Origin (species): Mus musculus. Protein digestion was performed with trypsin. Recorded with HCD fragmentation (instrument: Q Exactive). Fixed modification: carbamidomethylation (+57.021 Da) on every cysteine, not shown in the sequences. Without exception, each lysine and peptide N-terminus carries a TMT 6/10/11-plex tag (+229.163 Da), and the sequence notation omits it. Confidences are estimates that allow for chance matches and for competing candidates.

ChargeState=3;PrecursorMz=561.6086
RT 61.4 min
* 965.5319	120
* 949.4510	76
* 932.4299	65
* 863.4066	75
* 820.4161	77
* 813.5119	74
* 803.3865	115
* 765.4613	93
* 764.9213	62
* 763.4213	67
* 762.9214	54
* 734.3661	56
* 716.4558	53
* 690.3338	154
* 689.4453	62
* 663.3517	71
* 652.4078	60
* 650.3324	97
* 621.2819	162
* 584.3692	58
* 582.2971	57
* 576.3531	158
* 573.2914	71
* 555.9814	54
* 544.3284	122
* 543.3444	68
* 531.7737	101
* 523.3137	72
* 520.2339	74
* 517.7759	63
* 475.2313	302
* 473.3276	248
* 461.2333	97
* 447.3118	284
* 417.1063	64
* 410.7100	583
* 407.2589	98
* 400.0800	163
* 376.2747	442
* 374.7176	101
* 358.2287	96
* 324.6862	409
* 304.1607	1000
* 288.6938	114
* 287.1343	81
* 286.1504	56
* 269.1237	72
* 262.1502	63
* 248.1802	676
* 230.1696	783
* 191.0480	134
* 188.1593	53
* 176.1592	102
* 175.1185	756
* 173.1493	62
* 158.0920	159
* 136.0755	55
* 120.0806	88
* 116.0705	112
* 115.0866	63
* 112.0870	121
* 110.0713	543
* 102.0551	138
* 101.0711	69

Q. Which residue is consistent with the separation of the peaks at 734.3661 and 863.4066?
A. The step is 129.0405; glutamate (E) has residue mass 129.0426 and matches it.

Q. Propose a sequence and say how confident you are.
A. RFDGDELTTDER
P(correct): 99%
Close rivals: nothing close

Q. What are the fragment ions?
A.
102.06 → imm. E
112.09 → imm. R-NH3
120.08 → imm. F
158.09 → y1-NH3
175.12 → y1
230.17 → tag ion
286.15 → y2-H2O
287.13 → y2-NH3
304.16 → y2
324.69 → b3²⁺
410.71 → b5²⁺
475.23 → b6²⁺
520.23 → y4
531.77 → b7²⁺
573.29 → b8-H2O²⁺
582.30 → b8²⁺
621.28 → y5
690.33 → b10²⁺
734.37 → y6
803.39 → b5-NH3
820.42 → b5
863.41 → y7
932.43 → b6-NH3
949.45 → b6

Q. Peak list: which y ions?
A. y1, y2, y4, y5, y6 and y7.

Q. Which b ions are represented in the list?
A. b3, b5, b6, b7, b8 and b10.

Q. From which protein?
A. Zinc finger ZZ-type and EF-hand domain-containing protein 1 (Zzef1, Q5SSH7), residues 2465 to 2476.

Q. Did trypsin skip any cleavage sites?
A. The peptide has 1, after R1.